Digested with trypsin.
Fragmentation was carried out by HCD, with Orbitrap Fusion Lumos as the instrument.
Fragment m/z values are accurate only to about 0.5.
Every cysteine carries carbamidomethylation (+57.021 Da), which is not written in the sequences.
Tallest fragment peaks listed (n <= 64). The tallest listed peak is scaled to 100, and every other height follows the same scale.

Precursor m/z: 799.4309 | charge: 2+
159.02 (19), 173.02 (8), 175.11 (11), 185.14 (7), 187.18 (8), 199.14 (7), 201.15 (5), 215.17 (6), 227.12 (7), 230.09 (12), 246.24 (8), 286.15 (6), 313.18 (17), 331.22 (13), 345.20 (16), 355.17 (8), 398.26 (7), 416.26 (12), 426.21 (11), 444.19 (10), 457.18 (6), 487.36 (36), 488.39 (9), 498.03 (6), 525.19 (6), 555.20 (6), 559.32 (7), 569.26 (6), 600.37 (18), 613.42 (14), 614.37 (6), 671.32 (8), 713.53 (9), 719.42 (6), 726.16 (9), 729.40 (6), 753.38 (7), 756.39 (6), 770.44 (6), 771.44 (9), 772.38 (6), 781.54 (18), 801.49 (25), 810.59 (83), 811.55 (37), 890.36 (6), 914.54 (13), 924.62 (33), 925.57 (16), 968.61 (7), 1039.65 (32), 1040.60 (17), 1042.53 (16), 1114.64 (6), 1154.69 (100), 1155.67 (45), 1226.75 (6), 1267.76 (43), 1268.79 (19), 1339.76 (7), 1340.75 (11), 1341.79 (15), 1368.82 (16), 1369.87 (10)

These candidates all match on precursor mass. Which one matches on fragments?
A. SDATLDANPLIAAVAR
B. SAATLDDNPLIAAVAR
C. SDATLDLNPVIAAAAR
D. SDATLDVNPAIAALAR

Best fit: B

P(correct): 99%
Fragment annotation: y11 at 1154.69; y8 at 810.59; y11 M+1 at 1155.67; y12 at 1267.76; y8 M+1 at 811.55; y5 at 487.36; y9 at 924.62; y10 at 1039.65; b2 at 159.02; y12 M+1 at 1268.79; y6 at 600.37; y10 M+1 at 1040.60; b4-H2O at 313.18; y9 M+1 at 925.57; y3 at 345.20; y13 at 1368.82; b4 at 331.22; y4 or a5 at 416.26; b3 at 230.09; y1 at 175.11; b5-H2O at 426.21; b5 at 444.19; y13 M+1 at 1369.87; y7 at 713.53; b8-NH3 at 771.44; y5 M+1 at 488.39; y2 at 246.24; b6 at 559.32; y4-H2O at 398.26; b8-H2O at 770.44